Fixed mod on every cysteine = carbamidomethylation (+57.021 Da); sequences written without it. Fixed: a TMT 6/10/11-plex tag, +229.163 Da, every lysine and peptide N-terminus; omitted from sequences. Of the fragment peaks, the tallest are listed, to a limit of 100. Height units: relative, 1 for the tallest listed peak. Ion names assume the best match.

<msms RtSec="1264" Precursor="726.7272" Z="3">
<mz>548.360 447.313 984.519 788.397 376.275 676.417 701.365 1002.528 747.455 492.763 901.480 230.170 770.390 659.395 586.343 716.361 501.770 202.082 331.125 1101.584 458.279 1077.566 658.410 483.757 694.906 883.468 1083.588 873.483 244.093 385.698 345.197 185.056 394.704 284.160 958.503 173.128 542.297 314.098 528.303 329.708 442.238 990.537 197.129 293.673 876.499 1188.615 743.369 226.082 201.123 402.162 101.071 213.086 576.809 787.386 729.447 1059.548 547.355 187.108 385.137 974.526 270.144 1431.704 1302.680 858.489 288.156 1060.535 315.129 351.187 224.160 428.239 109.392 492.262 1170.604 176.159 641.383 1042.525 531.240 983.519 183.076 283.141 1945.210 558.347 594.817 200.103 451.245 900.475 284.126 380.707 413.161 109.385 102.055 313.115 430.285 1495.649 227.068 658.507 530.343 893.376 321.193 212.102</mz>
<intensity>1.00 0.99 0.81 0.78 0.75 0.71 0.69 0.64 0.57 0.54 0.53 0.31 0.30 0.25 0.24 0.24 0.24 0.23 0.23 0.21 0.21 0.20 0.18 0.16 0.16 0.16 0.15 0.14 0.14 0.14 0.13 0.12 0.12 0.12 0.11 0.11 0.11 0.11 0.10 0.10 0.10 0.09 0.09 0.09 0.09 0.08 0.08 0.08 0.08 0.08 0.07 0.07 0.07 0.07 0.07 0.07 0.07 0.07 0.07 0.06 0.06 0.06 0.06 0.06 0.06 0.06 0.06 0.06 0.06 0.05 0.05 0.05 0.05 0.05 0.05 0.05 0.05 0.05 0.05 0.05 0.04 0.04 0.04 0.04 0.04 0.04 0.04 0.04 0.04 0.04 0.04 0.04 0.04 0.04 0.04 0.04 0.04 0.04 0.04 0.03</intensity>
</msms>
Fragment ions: y1+ +K (376.275) | y2+ +A (447.313) | y2++ (224.160) | y3+ +T (548.360) | y4+ +Q (676.417) | y5+ +A (747.455) | y6+ +E (876.499) | y7+ +N (990.537) | y8+ +S (1077.566) | b1+ +D (345.197) | b2+ +I (458.279) | b3+ +Q (586.343) | b4+ +D (701.365) | b5+ +S (788.397) | b6+ +L (901.480) | b7+ +T (1002.528) | b8+ +V (1101.584) | b9+ +S (1188.615) | b10+ +N (1302.680) | b11+ +E (1431.704) | y3-H2O+ (530.343) | y4-H2O+ (658.410) | y4-NH3+ (659.395) | y4-H2O++ (329.708) | y5-H2O+ (729.447) | y6-H2O+ (858.489) | y8-H2O+ (1059.548) | y8-NH3+ (1060.535) | b5-H2O+ (770.390) | b6-H2O+ (883.468) | b7-H2O+ (984.519) | b8-H2O+ (1083.588) | b9-H2O+ (1170.604) | a2+ (430.285) | a3+ (558.347) | a6+ (873.483) | int SL-CO (173.128) | int VS (187.108) | int AQ (200.103) | int SL (201.123) | int SN (202.082) | int QD (244.093) | int TVS-H2O (270.144) | int TVS (288.156) | int QDS-H2O (313.115) | int NEA (315.129) | int QDS (331.125) | int SNEA (402.162) | immonium Q (101.071) | immonium E (102.055) | tag ion (230.170)
Likeliest peptide: DIQDSLTVSNEAQTAK
Match confidence: 0.99
Close rivals: none
Elemental formula: C86[13C]8H158N22[15N]2O34 | Bond coverage: 15 of 15 | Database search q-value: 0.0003 | Protein's organism: Gallus gallus | Measured neutral mass: 2177.160 Da | Residues whose order the peaks leave open: none

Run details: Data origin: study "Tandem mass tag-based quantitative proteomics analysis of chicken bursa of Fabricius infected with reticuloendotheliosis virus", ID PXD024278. The sample derives from Gallus gallus. Sample conditions: strain: specific-pathogen-free chicken; material: bursa of Fabricius; fraction: 5. The sample was digested using trypsin. Fragmentation: HCD; instrument: Q Exactive Plus.